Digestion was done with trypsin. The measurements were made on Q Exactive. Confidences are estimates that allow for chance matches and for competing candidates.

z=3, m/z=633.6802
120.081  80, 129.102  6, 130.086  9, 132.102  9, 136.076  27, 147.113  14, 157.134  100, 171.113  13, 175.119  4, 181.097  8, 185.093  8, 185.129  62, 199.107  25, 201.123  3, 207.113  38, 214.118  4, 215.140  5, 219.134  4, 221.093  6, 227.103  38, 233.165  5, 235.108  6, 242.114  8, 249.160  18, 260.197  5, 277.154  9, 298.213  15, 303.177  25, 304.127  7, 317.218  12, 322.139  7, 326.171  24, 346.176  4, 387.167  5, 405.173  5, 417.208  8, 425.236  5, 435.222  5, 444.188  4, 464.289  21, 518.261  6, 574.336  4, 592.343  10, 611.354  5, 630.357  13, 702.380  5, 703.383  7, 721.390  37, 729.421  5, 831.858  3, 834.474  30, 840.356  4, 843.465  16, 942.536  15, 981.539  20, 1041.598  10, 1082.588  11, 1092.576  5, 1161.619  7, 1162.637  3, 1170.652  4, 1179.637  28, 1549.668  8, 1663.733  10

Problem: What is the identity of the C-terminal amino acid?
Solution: K (lysine).

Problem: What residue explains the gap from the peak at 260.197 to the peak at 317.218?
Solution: The peaks are 57.021 apart, matching glycine (G) with residue mass 57.021.

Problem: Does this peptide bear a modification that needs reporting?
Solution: No modifications to list.

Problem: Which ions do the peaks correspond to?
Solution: y1 = 147.113, y2 = 260.197, y3 = 317.218, y4 = 464.289, y5 = 592.343, y6 = 721.390, y7 = 834.474, y8 = 981.539, y9 = 1082.588, y10 = 1179.637, b2 = 185.129, b3 = 298.213, y1-H2O = 129.102, y1-NH3 = 130.086, y6-H2O = 703.383, b7-H2O = 702.380, a2 = 157.134, int(GL) = 171.113, int(TP-H2O) = 181.097, int(TP) = 199.107, int(YG) = 221.093, int(LY-CO) = 249.160, int(LY) = 277.154, int(YGT-H2O) = 304.127, int(YGT) = 322.139, int(PTF) = 346.176, int(LYGT) = 435.222, int(FLEQ) = 518.261, Imm-F = 120.081, Imm-Y = 136.076

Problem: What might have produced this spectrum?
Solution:
* AILYGTTPTFLEQFGLK (high)